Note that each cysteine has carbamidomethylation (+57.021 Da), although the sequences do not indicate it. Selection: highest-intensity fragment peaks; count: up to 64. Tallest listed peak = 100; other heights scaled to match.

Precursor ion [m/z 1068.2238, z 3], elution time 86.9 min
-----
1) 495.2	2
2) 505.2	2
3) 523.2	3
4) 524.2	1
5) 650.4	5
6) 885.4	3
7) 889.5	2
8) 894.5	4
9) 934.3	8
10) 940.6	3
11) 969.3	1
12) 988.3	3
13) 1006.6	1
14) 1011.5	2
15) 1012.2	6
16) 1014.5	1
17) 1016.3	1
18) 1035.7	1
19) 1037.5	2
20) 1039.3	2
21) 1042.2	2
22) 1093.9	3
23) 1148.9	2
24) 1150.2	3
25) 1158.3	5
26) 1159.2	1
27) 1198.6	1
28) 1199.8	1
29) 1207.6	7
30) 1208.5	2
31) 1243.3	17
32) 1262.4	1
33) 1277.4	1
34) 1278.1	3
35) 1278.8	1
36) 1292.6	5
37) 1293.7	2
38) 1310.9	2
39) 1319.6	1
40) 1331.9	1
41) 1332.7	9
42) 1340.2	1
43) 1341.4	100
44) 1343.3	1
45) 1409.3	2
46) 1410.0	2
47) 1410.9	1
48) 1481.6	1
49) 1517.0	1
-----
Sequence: AVAGSHPVAVQCQEAQLVVTVHRDLFGTGR
ID confidence: 90%
Close rivals: none
Mods: only the fixed ones; Monoisotopic mass: 3201.6465 Da; Bond coverage: 6 of 29; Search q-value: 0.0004; From protein: Zona pellucida sperm-binding protein 3 (ZP3, P79762); Residues: 47-76
Peaks accounted for:
650.4	y_6
885.4	y_16^2
1093.9	y_19^2
1207.6	y_21^2
1292.6	y_23^2
523.2	b_6
940.6	y_17-H2O^2
524.2	b_6 13C

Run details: In terms of species, the sample is from Gallus gallus. Sample details: strain: Lohmann Tradition laying hens; material: egg vitelline membrane; time: 0 days (freshly laid); treatment: none (freshly laid). The digestion used trypsin. The peptides were measured on LTQ Orbitrap Velos. Expect fragment mass errors of up to 0.5 m/z.